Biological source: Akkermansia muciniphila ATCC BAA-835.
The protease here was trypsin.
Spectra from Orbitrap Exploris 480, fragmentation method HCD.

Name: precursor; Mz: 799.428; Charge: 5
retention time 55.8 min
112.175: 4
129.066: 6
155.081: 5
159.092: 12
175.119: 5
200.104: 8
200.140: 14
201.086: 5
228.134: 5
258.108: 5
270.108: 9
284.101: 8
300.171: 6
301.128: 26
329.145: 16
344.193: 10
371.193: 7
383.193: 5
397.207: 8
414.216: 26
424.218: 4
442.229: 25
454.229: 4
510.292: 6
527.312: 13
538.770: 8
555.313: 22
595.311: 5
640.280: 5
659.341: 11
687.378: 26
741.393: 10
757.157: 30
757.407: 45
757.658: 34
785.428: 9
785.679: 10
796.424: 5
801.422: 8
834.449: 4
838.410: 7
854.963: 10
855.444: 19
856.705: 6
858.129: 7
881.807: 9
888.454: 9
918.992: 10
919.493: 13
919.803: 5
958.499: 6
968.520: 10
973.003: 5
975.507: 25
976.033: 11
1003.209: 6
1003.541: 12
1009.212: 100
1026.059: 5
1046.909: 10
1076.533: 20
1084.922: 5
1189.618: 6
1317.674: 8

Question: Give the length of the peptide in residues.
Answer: Its length is 39 residues.

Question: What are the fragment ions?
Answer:
| m/z | ion |
|---|---|
| 129.066 | b2 |
| 155.081 | internal PG |
| 159.092 | immonium W |
| 175.119 | y1 |
| 200.104 | b3 |
| 200.140 | internal AK |
| 201.086 | internal AE |
| 228.134 | internal NL |
| 258.108 | internal GAE |
| 270.108 | internal PGD |
| 300.171 | internal LW |
| 301.128 | internal WN |
| 329.145 | b4 |
| 344.193 | y6 2+ |
| 371.193 | internal GAEL |
| 383.193 | internal LPGD |
| 397.207 | y11 3+ |
| 414.216 | internal LWN |
| 424.218 | b5-H2O |
| 442.229 | b5 |
| 454.229 | internal PGDLA |
| 538.770 | y10 2+ |
| 555.313 | b6 |
| 595.311 | y11 2+ |
| 659.341 | y13 2+ |
| 687.378 | y6 |
| 741.393 | b7 |
| 801.422 | y7 |
| 834.449 | y24 3+ |
| 838.410 | b8-NH3 |
| 855.444 | b8 |
| 858.129 | y25 3+ |
| 881.807 | y26 3+ |
| 888.454 | y8 |
| 919.493 | y27 3+ |
| 968.520 | b9 |
| 973.003 | y19 2+ |
| 1076.533 | y10 |
| 1189.618 | y11 |
| 1317.674 | y13 |

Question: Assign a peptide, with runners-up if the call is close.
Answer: AGAELLWNLPGDLAADSILKKVDDAVGALTSSNPSEAKR
Estimated confidence: firm, 99%

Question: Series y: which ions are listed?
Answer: y1, y6, y7, y8, y10, y11, y13, y19, y24, y25, y26 and y27.

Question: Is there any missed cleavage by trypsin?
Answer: Yes; the enzyme missed 3, after K20, K21 and K38.